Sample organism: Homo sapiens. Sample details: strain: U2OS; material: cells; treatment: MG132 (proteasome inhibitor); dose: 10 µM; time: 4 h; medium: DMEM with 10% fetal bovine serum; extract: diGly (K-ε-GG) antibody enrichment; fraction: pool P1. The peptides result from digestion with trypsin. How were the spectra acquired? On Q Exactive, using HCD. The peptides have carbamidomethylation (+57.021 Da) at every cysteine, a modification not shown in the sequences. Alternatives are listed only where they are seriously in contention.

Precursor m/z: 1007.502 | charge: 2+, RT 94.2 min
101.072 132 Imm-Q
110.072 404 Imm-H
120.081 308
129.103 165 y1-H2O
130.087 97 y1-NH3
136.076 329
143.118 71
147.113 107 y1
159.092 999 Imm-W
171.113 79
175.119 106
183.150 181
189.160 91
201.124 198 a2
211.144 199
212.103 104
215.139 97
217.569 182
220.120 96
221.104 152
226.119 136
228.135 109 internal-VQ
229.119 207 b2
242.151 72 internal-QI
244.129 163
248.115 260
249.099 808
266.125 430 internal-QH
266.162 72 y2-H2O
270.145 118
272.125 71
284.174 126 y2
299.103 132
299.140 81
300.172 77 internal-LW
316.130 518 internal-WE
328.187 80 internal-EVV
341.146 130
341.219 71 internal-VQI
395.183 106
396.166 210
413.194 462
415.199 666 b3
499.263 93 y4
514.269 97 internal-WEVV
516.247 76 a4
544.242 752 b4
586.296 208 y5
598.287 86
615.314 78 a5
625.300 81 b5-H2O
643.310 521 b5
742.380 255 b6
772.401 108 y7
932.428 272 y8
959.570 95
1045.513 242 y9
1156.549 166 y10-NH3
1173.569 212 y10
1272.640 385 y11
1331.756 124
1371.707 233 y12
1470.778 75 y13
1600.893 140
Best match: DLWEVVVQICSVSSQHK
Reliability: probable, 90%
Modifications: only the fixed ones
Elemental formula: C88H140N24O28S
Calculated monoisotopic mass: 2012.9990 Da
Matched intensity: 62%
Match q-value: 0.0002
From protein: Integrator complex subunit 8 (INTS8, Q75QN2)
Position in protein: 716-732
Protein's organism: Homo sapiens
Observed mass: 2012.989 Da